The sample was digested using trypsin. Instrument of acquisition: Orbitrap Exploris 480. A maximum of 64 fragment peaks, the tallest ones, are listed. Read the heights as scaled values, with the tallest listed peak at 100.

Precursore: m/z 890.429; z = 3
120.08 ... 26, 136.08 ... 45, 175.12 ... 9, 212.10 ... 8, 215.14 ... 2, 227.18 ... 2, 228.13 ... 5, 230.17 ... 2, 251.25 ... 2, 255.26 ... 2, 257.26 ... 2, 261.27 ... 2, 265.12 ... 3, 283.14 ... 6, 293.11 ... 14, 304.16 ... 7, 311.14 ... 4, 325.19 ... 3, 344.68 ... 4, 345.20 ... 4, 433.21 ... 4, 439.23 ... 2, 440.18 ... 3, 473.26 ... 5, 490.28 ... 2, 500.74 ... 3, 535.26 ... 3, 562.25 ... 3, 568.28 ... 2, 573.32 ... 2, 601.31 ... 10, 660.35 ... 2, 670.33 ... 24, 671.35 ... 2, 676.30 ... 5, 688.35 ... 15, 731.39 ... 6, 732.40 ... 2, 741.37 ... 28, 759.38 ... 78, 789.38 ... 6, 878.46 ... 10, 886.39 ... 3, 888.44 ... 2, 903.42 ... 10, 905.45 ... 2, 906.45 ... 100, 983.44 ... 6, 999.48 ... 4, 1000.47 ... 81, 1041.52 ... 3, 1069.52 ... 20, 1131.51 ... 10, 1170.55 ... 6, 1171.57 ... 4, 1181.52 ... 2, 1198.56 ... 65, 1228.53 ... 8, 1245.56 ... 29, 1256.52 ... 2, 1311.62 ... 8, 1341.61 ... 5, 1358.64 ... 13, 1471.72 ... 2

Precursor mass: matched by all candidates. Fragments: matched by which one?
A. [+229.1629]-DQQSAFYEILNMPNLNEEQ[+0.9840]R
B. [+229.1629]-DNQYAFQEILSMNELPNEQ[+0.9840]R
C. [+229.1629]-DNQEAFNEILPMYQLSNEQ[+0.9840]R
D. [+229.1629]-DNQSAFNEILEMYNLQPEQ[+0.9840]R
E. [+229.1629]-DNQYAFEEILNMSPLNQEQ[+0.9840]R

Candidate A, [+229.1629]-DQQSAFYEILNMPNLNEEQ[+0.9840]R.

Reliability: confident, 99%
Peak identities:
120.08,Imm-F
136.08,Imm-Y
175.12,y1
212.10,internal PN
227.18,internal IL
228.13,internal LN
230.17,cleaved tag
265.12,internal YE-CO
283.14,internal FY-CO
293.11,internal YE
304.16,y2
311.14,internal FY
325.19,internal PNL
345.20,b1
433.21,y3
439.23,internal PNLN
440.18,internal FYE
473.26,b2
500.74,y8²⁺
562.25,y4
568.28,internal PNLNE
573.32,a3
601.31,b3
660.35,a4
670.33,b4-H2O
676.30,y5
688.35,b4
731.39,a5
741.37,b5-H2O
759.38,b5
789.38,y6
878.46,a6
886.39,y7-NH3
888.44,b6-H2O
903.42,y7
906.45,b6
983.44,y8-NH3
1000.47,y8
1041.52,a7
1069.52,b7
1131.51,y9
1181.52,b8-NH3
1198.56,b8
1228.53,y10-NH3
1245.56,y10
1341.61,y11-NH3
1358.64,y11
1471.72,y12